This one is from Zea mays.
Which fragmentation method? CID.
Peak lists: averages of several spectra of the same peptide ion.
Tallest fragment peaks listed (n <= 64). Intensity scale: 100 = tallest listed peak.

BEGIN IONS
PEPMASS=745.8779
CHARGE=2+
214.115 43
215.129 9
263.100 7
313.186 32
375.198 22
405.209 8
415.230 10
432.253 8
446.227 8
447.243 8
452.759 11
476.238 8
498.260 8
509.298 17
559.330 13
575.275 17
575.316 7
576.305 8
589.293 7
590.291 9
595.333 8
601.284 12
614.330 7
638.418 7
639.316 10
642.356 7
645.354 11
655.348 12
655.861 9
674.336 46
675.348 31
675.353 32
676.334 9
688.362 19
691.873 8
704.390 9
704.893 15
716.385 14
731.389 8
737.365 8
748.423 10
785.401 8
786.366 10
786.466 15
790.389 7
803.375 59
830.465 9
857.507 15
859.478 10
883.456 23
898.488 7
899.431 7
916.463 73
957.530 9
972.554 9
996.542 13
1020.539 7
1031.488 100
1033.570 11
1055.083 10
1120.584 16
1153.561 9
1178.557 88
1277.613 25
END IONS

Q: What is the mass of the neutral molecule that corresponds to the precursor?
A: That works out to 1489.741 Da: (m/z − 1.00728) × 2.

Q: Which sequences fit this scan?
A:
1) VNVFDIEDLANGGK - confident

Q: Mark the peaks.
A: b2 (214.115), FD internal (263.100), b3 (313.186), y4 (375.198), y5 (446.227), y6 (559.330), b5 (575.275), y12^2 (639.316), y7 (674.336), y7 iso1 (675.348), b6 (688.362), precursor-NH3^2 (737.365), y8-NH3 (786.366), y8 (803.375), y9-NH3 (899.431), y9 (916.463), y10 (1031.488), y11 (1178.557), y12 (1277.613)